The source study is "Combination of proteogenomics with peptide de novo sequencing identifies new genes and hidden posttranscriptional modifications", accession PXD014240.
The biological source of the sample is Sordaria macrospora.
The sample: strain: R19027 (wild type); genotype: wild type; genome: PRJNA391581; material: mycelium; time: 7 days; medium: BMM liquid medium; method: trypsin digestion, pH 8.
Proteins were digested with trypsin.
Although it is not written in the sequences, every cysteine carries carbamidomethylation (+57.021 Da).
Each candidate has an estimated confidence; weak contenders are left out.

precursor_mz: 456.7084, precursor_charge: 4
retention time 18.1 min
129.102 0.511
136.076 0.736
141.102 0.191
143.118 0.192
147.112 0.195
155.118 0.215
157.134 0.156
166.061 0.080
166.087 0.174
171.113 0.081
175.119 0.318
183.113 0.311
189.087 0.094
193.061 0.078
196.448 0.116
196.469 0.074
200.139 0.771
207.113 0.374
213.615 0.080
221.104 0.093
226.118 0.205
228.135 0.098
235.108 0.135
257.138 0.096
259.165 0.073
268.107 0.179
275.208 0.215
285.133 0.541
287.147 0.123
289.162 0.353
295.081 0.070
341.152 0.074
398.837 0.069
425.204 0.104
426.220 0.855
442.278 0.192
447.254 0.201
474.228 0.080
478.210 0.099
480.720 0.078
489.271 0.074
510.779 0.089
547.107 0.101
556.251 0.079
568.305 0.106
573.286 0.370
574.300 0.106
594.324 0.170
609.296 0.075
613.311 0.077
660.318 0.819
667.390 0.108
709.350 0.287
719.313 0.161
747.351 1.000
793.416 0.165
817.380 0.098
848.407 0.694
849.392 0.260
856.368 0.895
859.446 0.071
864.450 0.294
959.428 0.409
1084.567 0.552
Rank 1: NLFHM[Oxidation]STETSSFHNR
ID confidence: confident, 99%
Formula: C77H114N24O26S; Theoretical neutral mass: 1822.8057 Da; Precursor mass error: -0.6 ppm; Explained intensity: 38%; Bonds covered: 8 of 14; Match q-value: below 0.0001; Neutral mass: 1822.804 Da; Residues the ladder does not order: N1-L2, F3-E8
Annotation:
ion	m/z
y1	175.119
a2	200.139
y3^2+	213.615
b2	228.135
y4^2+	287.147
y2	289.162
y3	426.220
y8-NH3^2+	480.720
y4	573.286
y5	660.318
y6	747.351
y7	848.407
y8-H2O	959.428